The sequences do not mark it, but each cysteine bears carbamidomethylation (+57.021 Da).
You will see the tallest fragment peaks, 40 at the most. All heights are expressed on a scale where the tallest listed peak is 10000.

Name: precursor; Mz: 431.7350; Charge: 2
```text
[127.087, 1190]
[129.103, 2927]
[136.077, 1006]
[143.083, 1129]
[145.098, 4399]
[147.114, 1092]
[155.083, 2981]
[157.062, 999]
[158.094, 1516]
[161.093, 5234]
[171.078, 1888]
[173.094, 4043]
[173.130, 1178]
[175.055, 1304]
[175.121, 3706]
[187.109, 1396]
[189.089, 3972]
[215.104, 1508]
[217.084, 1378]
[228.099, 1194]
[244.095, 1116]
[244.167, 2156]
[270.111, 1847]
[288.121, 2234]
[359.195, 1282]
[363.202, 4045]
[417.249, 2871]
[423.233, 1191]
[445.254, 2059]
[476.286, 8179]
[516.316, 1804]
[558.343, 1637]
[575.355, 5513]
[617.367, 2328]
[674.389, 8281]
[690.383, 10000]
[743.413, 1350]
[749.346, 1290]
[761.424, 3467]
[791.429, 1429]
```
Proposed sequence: ATDVITSR - almost certain
Formula: C35H63N11O14
Calculated mass: 861.4556 Da
Precursor error: -0.2 ppm
Bonds covered: 6 of 7
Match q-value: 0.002
Protein match: La-related protein 1-like (LOC113508673, A0A7E5X2W4)
Position in protein: 965-972
Taxon: Trichoplusia ni
Order taken from the database: T6-S7
Explained peaks:
ion	m/z
a2	145.098
b2-H2O	155.083
y1-NH3	158.094
int TS-CO	161.093
int TS-H2O	171.078
b2	173.094
y1	175.121
int DV-CO	187.109
int TS	189.089
int DV	215.104
int TD	217.084
b3-H2O	270.111
b3	288.121
y3	363.202
y4	476.286
y5	575.355
y6	690.383
y7	791.429

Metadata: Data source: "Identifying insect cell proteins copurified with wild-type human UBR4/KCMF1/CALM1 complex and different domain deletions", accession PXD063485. The sample material stems from Trichoplusia ni. Conditions of this sample: strain: High Five cells; material: purified recombinant human UBR4/KCMF1/CALM1 complex with copurified insect proteins; extract: HisTrap affinity and size-exclusion purification. Enzymatic digestion was performed using trypsin. Which instrument and fragmentation? Orbitrap Exploris 480 and HCD.